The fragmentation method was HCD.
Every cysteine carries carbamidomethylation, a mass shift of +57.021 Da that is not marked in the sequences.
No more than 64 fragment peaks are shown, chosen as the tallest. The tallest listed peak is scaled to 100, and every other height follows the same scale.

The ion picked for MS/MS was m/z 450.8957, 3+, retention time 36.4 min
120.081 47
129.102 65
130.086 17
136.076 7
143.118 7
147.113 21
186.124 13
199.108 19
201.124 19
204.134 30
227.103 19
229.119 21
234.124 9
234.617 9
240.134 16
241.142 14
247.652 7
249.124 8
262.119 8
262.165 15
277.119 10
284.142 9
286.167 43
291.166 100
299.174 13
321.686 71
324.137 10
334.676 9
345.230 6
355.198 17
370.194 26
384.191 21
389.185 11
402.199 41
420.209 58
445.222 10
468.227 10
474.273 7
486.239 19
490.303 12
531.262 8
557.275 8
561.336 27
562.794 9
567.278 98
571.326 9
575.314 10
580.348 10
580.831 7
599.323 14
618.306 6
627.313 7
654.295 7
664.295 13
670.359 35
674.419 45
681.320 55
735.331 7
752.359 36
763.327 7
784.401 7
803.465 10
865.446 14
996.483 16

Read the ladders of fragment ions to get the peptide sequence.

The neutral mass is 1349.665 Da for the 3+ precursor at m/z 450.8957.

y ions in order from the C-terminus, measured from water plus a proton (19.018):
y1 147.113: +128.095 = K
y2 204.134: +57.021 = G
y3 291.166: +87.032 = S
y4 420.209: +129.043 = E
y5 567.278: +147.069 = F
y6 681.320: +114.042 = N
y7 752.359: +71.039 = A
y8 865.446: +113.087 = L/I
y9 996.483: +131.037 = M
End of the y ladder to MH+: 354.19 = a gap, not read here

The b series goes from the N-terminus, and its starting value is a proton (1.007):
b2 227.103: +226.096 = maybe E + P; order not shown
b3 355.198: +128.095 = K
b4 486.239: +131.041 = M
b5 599.323: +113.084 = L/I
b6 670.359: +71.036 = A
b7 784.401: +114.042 = N

Sequence with mass gaps: (226.096 Da)KMLANFESGK. Any L could be I.

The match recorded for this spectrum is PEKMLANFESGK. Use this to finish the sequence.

The gap of 226.096 is PE, calculated 226.095.
Peptide mass: 1349.665 Da (calculated).

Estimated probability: 99%
Marked peaks: 120.081 imm F, 129.102 y1-H2O, 130.086 y1-NH3, 147.113 y1, 186.124 y2-H2O, 199.108 a2, 204.134 y2, 227.103 b2, 234.124 internal NF-CO, 234.617 b4-H2O++, 249.124 internal FE-CO, 262.119 internal NF, 277.119 internal FE, 284.142 y5++, 291.166 y3, 299.174 internal LAN, 355.198 b3, 384.191 b7-NH3++, 389.185 internal EKM, 402.199 y4-H2O, 420.209 y4, 445.222 precursor-NH3+++, 468.227 b4-H2O, 486.239 b4, 562.794 y10++, 567.278 y5, 571.326 a5, 599.323 b5, 618.306 y11-H2O++, 627.313 y11++, 664.295 y6-NH3, 670.359 b6, 681.320 y6, 735.331 y7-NH3, 752.359 y7, 784.401 b7, 865.446 y8, 996.483 y9